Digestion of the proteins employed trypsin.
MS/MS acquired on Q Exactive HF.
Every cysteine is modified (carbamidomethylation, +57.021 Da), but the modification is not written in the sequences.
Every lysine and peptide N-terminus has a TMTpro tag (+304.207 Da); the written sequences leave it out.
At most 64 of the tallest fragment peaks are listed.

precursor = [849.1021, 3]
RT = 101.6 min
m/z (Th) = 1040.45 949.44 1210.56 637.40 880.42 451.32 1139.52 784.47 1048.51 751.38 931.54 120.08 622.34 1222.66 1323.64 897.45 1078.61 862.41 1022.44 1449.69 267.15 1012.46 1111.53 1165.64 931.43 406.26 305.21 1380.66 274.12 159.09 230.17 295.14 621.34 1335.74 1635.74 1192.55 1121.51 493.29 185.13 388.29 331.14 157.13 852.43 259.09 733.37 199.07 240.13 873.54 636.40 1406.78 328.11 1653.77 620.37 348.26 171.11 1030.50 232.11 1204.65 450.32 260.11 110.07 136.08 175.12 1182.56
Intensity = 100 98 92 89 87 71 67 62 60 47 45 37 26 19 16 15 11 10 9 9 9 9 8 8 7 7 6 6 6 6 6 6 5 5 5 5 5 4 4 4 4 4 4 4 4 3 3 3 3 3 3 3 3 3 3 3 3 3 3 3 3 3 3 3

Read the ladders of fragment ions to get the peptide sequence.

The precursor sits at m/z 849.1021 with charge 3+, so the neutral mass is 2544.284 Da.

y series | from C-terminus | start H2O + H+ (19.018):
y1 451.32: +432.30 = K(+304.21)
y2 637.40: +186.08 = W
y3 784.47: +147.07 = F
y4 931.54: +147.07 = F
y5 1078.61: +147.07 = F
y6 1165.64: +87.03 = S
y7 1222.66: +57.02 = G
y8 1335.74: +113.08 = L/I
y9 1406.78: +71.04 = A
Taking the last y ion from MH+ leaves 1138.51 = a gap (residues unknown)

Here is the b series, read from the N-terminus and starting from a proton (1.007):
b1 406.26: +405.25 = T with the terminal +304.21
b2 493.29: +87.03 = S
b3 622.34: +129.05 = E
b4 751.38: +129.04 = E
b5 880.42: +129.04 = E
b6 1040.45: +160.03 = C(+57.02)
b7 1139.52: +99.07 = V
b8 1210.56: +71.04 = A
b9 1323.64: +113.08 = L/I
b10 1380.66: +57.02 = G

This spectrum was matched to TSEEECVALGSFFFWK, which has a computed mass of 2544.286 Da. The ladders do not distinguish L from I.

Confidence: very high
Fragment assignments: 1040.45 -> b6, 1210.56 -> b8, 637.40 -> y2, 880.42 -> b5, 451.32 -> y1, 1139.52 -> b7, 784.47 -> y3, 751.38 -> b4, 931.54 -> y4, 120.08 -> imm. F, 622.34 -> b3, 1222.66 -> y7, 1323.64 -> b9, 1078.61 -> y5, 862.41 -> b5-H2O, 1022.44 -> b6-H2O, 1449.69 -> b11-H2O, 267.15 -> int. FF-CO, 1012.46 -> a6, 1111.53 -> a7, 1165.64 -> y6, 406.26 -> b1, 305.21 -> whole tag, 1380.66 -> b10, 159.09 -> imm. W, 295.14 -> int. FF, 1335.74 -> y8, 1192.55 -> b8-H2O, 1121.51 -> b7-H2O, 493.29 -> b2, 185.13 -> int. AL, 331.14 -> int. CVA, 157.13 -> int. AL-CO, 852.43 -> a5, 259.09 -> int. EE, 733.37 -> b4-H2O, 1406.78 -> y9, 620.37 -> y2-NH3, 171.11 -> int. VA, 232.11 -> int. CV-CO, 1204.65 -> y7-H2O, 260.11 -> int. CV, 1182.56 -> a8